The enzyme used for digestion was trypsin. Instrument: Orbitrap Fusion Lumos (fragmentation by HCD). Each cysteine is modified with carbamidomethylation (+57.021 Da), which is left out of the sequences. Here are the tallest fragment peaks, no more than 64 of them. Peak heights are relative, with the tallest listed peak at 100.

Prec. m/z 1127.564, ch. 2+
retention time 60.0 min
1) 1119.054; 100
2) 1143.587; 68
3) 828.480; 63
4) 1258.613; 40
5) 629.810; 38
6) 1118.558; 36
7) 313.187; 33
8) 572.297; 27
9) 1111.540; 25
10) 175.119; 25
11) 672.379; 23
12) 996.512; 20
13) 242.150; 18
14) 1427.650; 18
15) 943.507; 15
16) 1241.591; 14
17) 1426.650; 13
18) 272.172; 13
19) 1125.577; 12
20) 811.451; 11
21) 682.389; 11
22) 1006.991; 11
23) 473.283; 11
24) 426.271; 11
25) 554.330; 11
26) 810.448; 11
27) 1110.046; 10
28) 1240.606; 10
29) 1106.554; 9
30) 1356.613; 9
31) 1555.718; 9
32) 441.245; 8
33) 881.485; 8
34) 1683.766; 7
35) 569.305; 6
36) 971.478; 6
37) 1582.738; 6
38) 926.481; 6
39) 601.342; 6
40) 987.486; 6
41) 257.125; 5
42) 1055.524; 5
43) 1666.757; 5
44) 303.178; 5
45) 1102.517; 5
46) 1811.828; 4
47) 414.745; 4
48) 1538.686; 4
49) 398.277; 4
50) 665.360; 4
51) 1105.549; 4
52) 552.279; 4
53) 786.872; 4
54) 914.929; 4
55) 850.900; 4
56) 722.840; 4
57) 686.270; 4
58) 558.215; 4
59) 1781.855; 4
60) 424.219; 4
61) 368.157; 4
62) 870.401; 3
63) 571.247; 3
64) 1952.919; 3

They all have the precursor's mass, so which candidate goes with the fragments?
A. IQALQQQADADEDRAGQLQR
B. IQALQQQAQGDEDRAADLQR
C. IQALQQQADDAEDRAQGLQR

It is C, IQALQQQADDAEDRAQGLQR.

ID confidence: 0.99
Labelled peaks:
* 175.119 = y1
* 242.150 = b2
* 257.125 = internal QQ
* 303.178 = y2
* 313.187 = b3
* 398.277 = a4
* 426.271 = b4
* 441.245 = internal QALQ
* 473.283 = y4
* 554.330 = b5
* 572.297 = y10++
* 601.342 = y5
* 629.810 = y11++
* 665.360 = b6-NH3
* 672.379 = y6
* 682.389 = b6
* 722.840 = y13++
* 786.872 = y14++
* 810.448 = b7
* 811.451 = y7-NH3
* 828.480 = y7
* 850.900 = y15++
* 881.485 = b8
* 914.929 = y16++
* 926.481 = y8-NH3
* 943.507 = y8
* 971.478 = y17++
* 996.512 = b9
* 1006.991 = y18++
* 1055.524 = y9-NH3
* 1111.540 = b10
* 1118.558 = p-H2O++
* 1119.054 = p-NH3++
* 1125.577 = y10-H2O
* 1143.587 = y10
* 1240.606 = y11-H2O
* 1241.591 = y11-NH3
* 1258.613 = y11
* 1356.613 = y12-NH3
* 1426.650 = b13
* 1427.650 = y13-NH3
* 1555.718 = y14-NH3
* 1582.738 = b14
* 1683.766 = y15-NH3
* 1781.855 = b16
* 1811.828 = y16-NH3